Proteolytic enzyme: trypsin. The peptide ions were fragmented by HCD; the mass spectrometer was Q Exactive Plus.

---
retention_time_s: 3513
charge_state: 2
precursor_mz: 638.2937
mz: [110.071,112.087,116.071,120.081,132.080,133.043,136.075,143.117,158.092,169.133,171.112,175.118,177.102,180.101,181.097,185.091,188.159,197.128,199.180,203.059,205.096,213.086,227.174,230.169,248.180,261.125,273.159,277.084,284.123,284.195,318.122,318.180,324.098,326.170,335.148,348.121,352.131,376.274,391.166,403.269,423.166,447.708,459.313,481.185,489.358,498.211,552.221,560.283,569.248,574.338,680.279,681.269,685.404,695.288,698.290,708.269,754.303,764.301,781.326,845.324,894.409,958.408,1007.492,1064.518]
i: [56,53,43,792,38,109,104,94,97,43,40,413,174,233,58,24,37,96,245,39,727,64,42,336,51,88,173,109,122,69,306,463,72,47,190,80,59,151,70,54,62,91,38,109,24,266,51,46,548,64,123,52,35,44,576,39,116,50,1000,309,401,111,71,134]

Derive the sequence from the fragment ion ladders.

Precursor at m/z 638.2937 and 2+, hence neutral mass 1274.573 Da.

We read the y series from the C-terminus, starting from water plus a proton (19.018):
y1 175.118: +156.100 = R
y2 335.148: +160.030 = C(+57.02)
y3 498.211: +163.063 = Y
y4 569.248: +71.037 = A
y5 698.290: +129.042 = E
y6 845.324: +147.034 = M(+15.99)
y7 958.408: +113.084 = L/I
Gap from the last y ion to MH+: 317.17 = an unresolved gap

For the b series, read from the N-terminus and start from a proton (1.007):
b2 205.096: +204.089 = a gap consistent with F + G
b3 318.180: +113.084 = L/I

The steps fix [204.089 Da]LLM[+15.9949]EAYC[+57.0215]R, where a mass stands for residues that they leave open. L = Leu or Ile.

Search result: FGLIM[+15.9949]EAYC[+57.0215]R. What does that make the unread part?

FG weighs 204.090, for the gap of 204.089.
The whole peptide comes to 1274.579 Da, against 1274.573 measured.

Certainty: very high
Assigned peaks: [(175.118, "y1"), (335.148, "y2"), (498.211, "y3"), (569.248, "y4"), (698.290, "y5"), (845.324, "y6"), (423.166, "y6^2"), (958.408, "y7"), (205.096, "b2"), (318.180, "b3"), (158.092, "y1-NH3"), (318.122, "y2-NH3"), (481.185, "y3-NH3"), (552.221, "y4-NH3"), (680.279, "y5-H2O"), (681.269, "y5-NH3"), (781.326, "y6-CH4SO"), (391.166, "y6-CH4SO^2"), (894.409, "y7-CH4SO"), (1007.492, "y8-CH4SO"), (1064.518, "y9-CH4SO"), (560.283, "b5-H2O"), (177.102, "a2"), (143.117, "internal-GL-CO"), (171.112, "internal-GL"), (199.180, "internal-LI-CO"), (227.174, "internal-LI"), (261.125, "internal-IM[+15.9949]"), (277.084, "internal-M[+15.9949]E"), (284.195, "internal-GLI"), (324.098, "internal-YC[+57.0215]"), (348.121, "internal-M[+15.9949]EA"), (112.087, "Imm-R-NH3"), (120.081, "Imm-F"), (133.043, "Imm-C(cam)"), (136.075, "Imm-Y")]